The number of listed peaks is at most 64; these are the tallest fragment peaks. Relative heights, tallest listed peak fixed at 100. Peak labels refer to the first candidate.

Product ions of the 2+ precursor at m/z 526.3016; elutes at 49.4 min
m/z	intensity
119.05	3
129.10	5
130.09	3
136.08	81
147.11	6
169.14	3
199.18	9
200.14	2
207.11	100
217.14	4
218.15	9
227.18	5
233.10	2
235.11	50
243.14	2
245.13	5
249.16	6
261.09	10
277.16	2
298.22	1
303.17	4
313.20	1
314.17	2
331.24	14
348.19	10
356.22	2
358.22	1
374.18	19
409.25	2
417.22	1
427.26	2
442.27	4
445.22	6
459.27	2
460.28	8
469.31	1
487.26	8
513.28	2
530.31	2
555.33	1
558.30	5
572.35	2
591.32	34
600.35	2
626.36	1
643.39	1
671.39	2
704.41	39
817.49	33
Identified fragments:
y1-H2O 129.10
y1-NH3 130.09
imm(Y) 136.08
y1 147.11
internal LL-CO 199.18
y2-H2O 200.14
a2 207.11
internal LM-CO 217.14
y2 218.15
internal LL 227.18
internal ME-CO 233.10
b2 235.11
internal EL 243.14
internal LM 245.13
internal YL-CO 249.16
internal ME 261.09
internal YL 277.16
internal ELA 314.17
y3 331.24
b3 348.19
internal LLM 358.22
internal LME 374.18
y7^2+ 409.25
y4-H2O 442.27
internal MELA 445.22
y4 460.28
internal LLME 487.26
y5 591.32
y6 704.41
y7 817.49
Best hit: AYLLMELAK, probability 0.99
Molecular formula: C49H82N10O13S; Theoretical neutral mass: 1050.5784 Da; Precursor error: +9.8 ppm; Intensity explained: 93%; Cleavages seen: 7 of 8; Protein match: Monoglyceride lipase (MGLL, Q99685); Neutral mass: 1050.589 Da; Order not fixed by the main ion series: A1-Y2

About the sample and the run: The sample was sourced from Homo sapiens. Fragmented by HCD.